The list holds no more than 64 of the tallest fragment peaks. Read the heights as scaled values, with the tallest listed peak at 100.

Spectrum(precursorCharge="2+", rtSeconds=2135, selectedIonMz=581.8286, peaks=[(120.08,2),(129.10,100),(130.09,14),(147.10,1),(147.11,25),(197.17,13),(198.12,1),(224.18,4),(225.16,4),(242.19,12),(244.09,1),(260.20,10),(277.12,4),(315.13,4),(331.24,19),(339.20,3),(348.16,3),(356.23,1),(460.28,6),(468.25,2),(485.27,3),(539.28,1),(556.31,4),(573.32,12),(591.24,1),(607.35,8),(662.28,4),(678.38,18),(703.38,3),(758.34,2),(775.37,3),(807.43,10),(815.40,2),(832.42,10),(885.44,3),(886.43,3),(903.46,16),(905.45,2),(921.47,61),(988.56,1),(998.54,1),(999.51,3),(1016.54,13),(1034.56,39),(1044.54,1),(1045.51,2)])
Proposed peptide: KINEAFEALK
Estimated probability: 99%
Mods: none
Chemical formula: C53H87N13O16
Monoisotopic mass: 1161.6394 Da
Share of listed intensity explained: 93%
Bonds covered: 9 of 9
From protein: Myogenic factor 6 (MYF6, P23409)
Location: 108-117
Species: Homo sapiens
Peak labels:
- 147.11: y1 +K
- 260.20: y2 +L
- 331.24: y3 +A
- 460.28: y4 +E
- 607.35: y5 +F
- 678.38: y6 +A
- 807.43: y7 +E
- 921.47: y8 +N
- 1034.56: y9 +I
- 242.19: b2 +KI
- 356.23: b3 +N
- 485.27: b4 +E
- 556.31: b5 +A
- 703.38: b6 +F
- 832.42: b7 +E
- 903.46: b8 +A
- 1016.54: b9 +L
- 129.10: y1-H2O
- 130.09: y1-NH3
- 224.18: b2-H2O
- 225.16: b2-NH3
- 339.20: b3-NH3
- 468.25: b4-NH3
- 539.28: b5-NH3
- 815.40: b7-NH3
- 885.44: b8-H2O
- 886.43: b8-NH3
- 998.54: b9-H2O
- 999.51: b9-NH3
- 573.32: precursor-NH3++
- 244.09: NE internal
- 277.12: FE internal
- 315.13: NEA internal
- 348.16: EAF internal
- 120.08: F immonium

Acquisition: This one is from Homo sapiens. Digestion protease: trypsin. Tandem mass spectra were obtained by HCD.